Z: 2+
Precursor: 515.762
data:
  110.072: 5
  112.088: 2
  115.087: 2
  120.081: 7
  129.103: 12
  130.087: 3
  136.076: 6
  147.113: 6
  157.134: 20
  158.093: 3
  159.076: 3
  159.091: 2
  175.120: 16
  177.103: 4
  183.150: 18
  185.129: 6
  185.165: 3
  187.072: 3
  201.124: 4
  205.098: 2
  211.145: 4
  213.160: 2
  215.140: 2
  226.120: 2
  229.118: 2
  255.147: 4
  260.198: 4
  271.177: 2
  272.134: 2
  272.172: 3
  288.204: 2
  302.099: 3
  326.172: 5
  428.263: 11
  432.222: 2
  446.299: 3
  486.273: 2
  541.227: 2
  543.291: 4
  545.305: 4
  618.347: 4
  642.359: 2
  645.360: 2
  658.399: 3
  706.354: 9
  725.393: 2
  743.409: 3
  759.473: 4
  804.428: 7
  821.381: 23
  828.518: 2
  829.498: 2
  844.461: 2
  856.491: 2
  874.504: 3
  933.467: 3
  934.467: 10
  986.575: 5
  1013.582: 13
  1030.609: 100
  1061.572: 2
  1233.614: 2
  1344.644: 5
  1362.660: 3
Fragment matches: 175.120 = y1 | 545.305 = y5 | 159.076 = a2 | 302.099 = b3 | 158.093 = y1-NH3 | 187.072 = b2 | 844.461 = y8 | 432.222 = y4 | 112.088 = immonium R-NH3
Rank 1: DADALIDAAR
Estimated confidence: 0.90
PTMs: none
Theoretical neutral mass: 1029.5091 Da
Intensity explained: 9%
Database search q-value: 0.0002
Source protein: Heme-binding protein (SRIMR7_19460, A0ABY3Z2Z9)
Location: 14-23
Taxon: Streptomyces rimosus
Observed mass: 1029.509 Da
Stretches of unproven order: D1-A2, A4-L5, D7-A9

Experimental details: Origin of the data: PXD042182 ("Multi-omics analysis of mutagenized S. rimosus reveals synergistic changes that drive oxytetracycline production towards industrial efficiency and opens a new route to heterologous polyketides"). Organism: Streptomyces rimosus subsp. rimosus. The sample: material: cells. enzyme=trypsin. The data come from Q Exactive HF. Where isotope peaks gave a fragment's charge, it was converted to its singly charged m/z.